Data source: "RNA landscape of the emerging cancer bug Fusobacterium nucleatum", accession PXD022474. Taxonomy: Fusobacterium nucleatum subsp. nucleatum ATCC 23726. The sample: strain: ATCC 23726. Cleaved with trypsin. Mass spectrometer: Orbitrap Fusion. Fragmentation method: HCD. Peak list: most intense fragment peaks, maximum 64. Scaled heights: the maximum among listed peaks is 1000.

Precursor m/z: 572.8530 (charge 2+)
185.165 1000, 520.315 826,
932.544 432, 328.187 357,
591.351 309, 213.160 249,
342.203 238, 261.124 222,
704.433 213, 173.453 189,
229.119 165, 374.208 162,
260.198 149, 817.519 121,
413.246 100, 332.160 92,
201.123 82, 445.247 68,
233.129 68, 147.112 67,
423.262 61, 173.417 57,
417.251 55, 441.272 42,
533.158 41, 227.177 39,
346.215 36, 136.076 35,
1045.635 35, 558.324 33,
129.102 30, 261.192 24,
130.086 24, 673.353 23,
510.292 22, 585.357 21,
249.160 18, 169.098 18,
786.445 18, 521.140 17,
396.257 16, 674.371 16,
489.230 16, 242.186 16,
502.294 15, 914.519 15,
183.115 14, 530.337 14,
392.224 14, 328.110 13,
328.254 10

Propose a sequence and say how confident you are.
VIDLLAPYIK (prob. 99%)

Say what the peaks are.
y(1) 147.112
y(2) 260.198
y(3) 423.262
y(4) 520.315
y(5) 591.351
y(6) 704.433
y(7) 817.519
y(8) 932.544
y(9) 1045.635
b(2) 213.160
b(3) 328.187
b(4) 441.272
y(1)-H2O 129.102
y(1)-NH3 130.086
y(2)-H2O 242.186
a(2) 185.165
int. AP 169.098
int. ID-CO 201.123
int. LL 227.177
int. ID 229.119
int. PY-CO 233.129
int. PY 261.124
int. APY 332.160
int. IDL 342.203
int. PYI 374.208
int. LAPY 445.247
Y immonium 136.076

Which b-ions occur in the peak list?
b2, b3 and b4.

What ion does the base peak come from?
m/z 185.165 is identified as a(2), representing the first 2 residues (VI), charge 1+, minus CO.

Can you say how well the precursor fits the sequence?
The expected m/z is 572.8524, making the error +1.0 ppm.